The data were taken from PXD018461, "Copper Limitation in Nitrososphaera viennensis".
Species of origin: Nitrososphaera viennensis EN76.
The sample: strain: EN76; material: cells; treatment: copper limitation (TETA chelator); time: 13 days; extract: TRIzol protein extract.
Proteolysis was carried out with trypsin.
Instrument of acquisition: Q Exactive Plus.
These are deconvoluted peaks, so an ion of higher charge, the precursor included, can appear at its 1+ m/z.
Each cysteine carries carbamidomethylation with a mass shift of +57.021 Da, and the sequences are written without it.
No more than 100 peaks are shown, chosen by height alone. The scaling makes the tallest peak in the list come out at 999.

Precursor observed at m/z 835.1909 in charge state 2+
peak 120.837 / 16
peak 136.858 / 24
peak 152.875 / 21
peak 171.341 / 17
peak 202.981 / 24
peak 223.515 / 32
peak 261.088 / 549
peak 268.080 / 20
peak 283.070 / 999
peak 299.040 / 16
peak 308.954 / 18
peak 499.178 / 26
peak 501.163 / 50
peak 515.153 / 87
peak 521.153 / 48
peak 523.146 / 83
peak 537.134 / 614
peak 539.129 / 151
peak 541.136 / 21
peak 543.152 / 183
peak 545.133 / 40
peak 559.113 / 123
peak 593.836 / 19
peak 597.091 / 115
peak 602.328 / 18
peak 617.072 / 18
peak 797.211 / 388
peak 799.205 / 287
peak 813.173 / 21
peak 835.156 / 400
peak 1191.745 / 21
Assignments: none made
Proposed peptide: unknown
Neutral mass: 1668.367 Da